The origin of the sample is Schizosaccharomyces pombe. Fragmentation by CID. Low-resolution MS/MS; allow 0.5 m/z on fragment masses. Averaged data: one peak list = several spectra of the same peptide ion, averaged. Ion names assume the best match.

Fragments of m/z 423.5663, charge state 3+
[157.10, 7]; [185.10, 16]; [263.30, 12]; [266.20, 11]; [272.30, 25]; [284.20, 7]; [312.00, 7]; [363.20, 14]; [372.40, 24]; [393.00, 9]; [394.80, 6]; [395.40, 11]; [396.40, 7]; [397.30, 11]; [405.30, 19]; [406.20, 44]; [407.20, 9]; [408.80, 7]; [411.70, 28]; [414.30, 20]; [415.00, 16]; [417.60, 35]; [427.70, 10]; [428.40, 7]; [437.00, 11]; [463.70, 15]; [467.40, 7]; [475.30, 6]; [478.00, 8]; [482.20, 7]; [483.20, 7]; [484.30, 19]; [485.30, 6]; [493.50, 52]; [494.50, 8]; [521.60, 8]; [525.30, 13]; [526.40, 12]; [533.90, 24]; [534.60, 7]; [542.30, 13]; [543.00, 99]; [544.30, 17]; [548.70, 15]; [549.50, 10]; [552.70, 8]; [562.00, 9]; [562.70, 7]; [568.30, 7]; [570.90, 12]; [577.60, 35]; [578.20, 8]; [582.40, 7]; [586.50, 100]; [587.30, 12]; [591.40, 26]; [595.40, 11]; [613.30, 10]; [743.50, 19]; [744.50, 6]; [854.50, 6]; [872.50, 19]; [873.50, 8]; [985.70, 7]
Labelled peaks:
* 406.20 = y4
* 272.30 = y5^2
* 743.50 = y7
* 372.40 = y7^2
* 872.50 = y8
* 437.00 = y8^2
* 493.50 = y9^2
* 543.00 = y10^2
* 586.50 = y11^2
* 185.10 = b2
* 284.20 = b3
* 397.30 = b4
* 613.30 = b6
* 562.00 = b11^2
* 525.30 = y5-18
* 854.50 = y8-18
* 427.70 = y8-18^2
* 484.30 = y9-18^2
* 266.20 = b3-18
* 157.10 = a2
* 417.60 = parent-18^3
* 407.20 = y4 13C
* 744.50 = y7 13C
* 873.50 = y8 13C
Proposed peptides:
  PSVLESIHTTGK	confident
PTMs: none
Theoretical neutral mass: 1267.6772 Da
Explained intensity: 55%
Cleavages seen: 9 of 11
Residues the ladder does not order: T9-G11